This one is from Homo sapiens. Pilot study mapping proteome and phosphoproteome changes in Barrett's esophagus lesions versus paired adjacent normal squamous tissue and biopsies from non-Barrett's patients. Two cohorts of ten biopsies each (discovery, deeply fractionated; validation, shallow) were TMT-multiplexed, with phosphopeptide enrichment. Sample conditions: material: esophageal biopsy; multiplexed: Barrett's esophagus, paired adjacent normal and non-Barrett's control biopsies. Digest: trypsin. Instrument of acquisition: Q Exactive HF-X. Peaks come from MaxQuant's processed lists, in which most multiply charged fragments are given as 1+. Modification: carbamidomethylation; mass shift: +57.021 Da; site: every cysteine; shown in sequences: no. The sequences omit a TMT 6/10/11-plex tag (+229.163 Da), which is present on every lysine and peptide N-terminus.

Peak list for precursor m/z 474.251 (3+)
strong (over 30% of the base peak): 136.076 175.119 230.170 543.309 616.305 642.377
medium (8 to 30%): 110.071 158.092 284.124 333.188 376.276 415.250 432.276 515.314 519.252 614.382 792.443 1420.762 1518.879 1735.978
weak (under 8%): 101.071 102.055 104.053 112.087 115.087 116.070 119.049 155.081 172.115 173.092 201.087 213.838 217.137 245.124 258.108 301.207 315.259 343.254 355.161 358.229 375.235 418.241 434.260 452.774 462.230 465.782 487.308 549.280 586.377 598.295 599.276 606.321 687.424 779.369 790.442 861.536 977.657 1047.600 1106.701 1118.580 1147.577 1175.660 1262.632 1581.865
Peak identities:
- 101.07: imm(Q)
- 102.06: imm(E)
- 112.09: imm(R-NH3)
- 136.08: imm(Y)
- 155.08: int. PG
- 158.09: y1-NH3+
- 173.09: int. EA-CO
- 175.12: y1+
- 201.09: int. EA
- 230.17: tag ion
- 245.12: y2-NH3+
- 258.11: int. GEA
- 284.12: int. PGE
- 301.21: b1+
- 333.19: y3+
- 355.16: int. PGEA
- 358.23: b2+
- 415.25: b3+
- 462.23: y4+
- 515.31: a4+
- 519.25: y5+
- 543.31: b4+
- 598.30: y6-H2O+
- 599.28: y6-NH3+
- 614.38: a5+
- 616.31: y6+
- 642.38: b5+
- 779.37: y7+
Shortlist:
#1 AGGQVYPGEASR | secure
Formula: C58[13C]4H98N17[15N]O20; Matched intensity: 71%; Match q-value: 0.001; Protein's organism: Homo sapiens; Observed mass: 1419.731 Da; Order not shown by the fragments: A10-S11